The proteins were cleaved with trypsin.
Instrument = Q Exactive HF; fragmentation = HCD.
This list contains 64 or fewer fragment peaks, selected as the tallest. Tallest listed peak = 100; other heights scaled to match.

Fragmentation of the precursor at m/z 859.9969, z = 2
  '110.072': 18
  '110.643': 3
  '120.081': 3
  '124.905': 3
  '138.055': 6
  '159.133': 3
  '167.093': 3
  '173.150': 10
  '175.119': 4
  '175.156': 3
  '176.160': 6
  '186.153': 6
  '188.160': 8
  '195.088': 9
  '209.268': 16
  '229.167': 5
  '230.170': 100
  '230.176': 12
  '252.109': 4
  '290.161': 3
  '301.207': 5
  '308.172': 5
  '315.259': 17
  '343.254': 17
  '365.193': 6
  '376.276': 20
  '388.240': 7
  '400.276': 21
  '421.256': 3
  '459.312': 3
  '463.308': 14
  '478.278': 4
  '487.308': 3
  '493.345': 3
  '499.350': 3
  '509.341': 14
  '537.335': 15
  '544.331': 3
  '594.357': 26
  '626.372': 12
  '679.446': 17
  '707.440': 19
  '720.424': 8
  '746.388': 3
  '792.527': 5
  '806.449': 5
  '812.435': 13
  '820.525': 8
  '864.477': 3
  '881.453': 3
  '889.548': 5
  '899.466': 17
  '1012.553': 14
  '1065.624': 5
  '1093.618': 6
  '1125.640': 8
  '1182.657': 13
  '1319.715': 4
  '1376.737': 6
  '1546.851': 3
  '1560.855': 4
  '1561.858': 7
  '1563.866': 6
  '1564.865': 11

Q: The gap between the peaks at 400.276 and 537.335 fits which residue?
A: Peak-to-peak difference 137.059; matches histidine (H), residue mass 137.059.

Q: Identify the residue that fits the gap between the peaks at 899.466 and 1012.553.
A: gap=113.087; residue=leucine or isoleucine (L/I); residue mass=113.084

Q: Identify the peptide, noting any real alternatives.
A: (+229.16)-LGHGLLSGEYSK(+229.16) [0.99]

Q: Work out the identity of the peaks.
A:
110.07	Imm-H
167.09	int GH-CO
195.09	int GH
230.17	whole tag
252.11	int GHG
308.17	int HGL
315.26	a1
343.25	b1
365.19	int GHGL
376.28	y1
400.28	b2
421.26	int HGLL
463.31	y2
509.34	a3
537.34	b3
594.36	b4
626.37	y3
679.45	a5
707.44	b5
792.53	a6
812.44	y5
820.53	b6
881.45	y6-H2O
889.55	b7-H2O
899.47	y6
1012.55	y7
1065.62	a9
1093.62	b9
1125.64	y8
1182.66	y9
1319.72	y10
1376.74	y11

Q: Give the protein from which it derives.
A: Ubiquitin carboxyl-terminal hydrolase 5 (USP5, P45974), residues 380 to 391.